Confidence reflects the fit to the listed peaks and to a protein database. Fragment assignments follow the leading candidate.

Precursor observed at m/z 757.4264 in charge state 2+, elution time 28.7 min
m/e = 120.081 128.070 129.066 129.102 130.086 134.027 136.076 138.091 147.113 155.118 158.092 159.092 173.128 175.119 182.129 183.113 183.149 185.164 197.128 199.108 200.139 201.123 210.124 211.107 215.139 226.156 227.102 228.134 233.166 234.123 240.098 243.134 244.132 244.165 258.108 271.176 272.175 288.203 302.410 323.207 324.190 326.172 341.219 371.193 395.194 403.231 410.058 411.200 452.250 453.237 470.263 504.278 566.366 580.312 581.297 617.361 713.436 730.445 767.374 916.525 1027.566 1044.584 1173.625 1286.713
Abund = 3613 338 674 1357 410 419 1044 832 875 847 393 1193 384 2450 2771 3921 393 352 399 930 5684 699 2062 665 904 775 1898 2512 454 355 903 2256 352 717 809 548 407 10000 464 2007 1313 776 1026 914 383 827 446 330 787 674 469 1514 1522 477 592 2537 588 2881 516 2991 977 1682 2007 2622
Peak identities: 175.119 y1+; 288.203 y2+; 403.231 y3+; 504.278 y4+; 617.361 y5+; 730.445 y6+; 916.525 y7+; 1044.584 y8+; 1173.625 y9+; 1286.713 y10+; 228.134 b2+; 341.219 b3+; 470.263 b4+; 158.092 y1-NH3+; 271.176 y2-NH3+; 1027.566 y8-NH3+; 210.124 b2-H2O+; 211.107 b2-NH3+; 323.207 b3-H2O+; 324.190 b3-NH3+; 452.250 b4-H2O+; 453.237 b4-NH3+; 580.312 b5-H2O+; 581.297 b5-NH3+; 767.374 b6-NH3+; 200.139 a2+; 197.128 int LT-H2O; 215.139 int LT; 240.098 int EQ-H2O; 243.134 int LE; 258.108 int EQ; 371.193 int LEQ; 159.092 imm W
Rank 1: QVLEQWLLTDLR (confident)
Mods: none
Formula: C69H112N18O20
Theoretical neutral mass: 1512.8300 Da
Mass error: +5.4 ppm
Explained intensity: 66%
Cleavages seen: 10 of 11
Protein match: RecQ-mediated genome instability protein 1 (Rmi1, Q9D4G9)
Position in protein: 51-62
Order taken from the database: Q1-V2

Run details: Source organism: Mus musculus. Experimental condition: strain: E14 embryonic stem cells; material: cells; treatment: bait: 3HA-Ssrp1; extract: anti-HA immunoprecipitation. Digestion protease: trypsin. Fragment spectra were generated by HCD and measured on Q Exactive.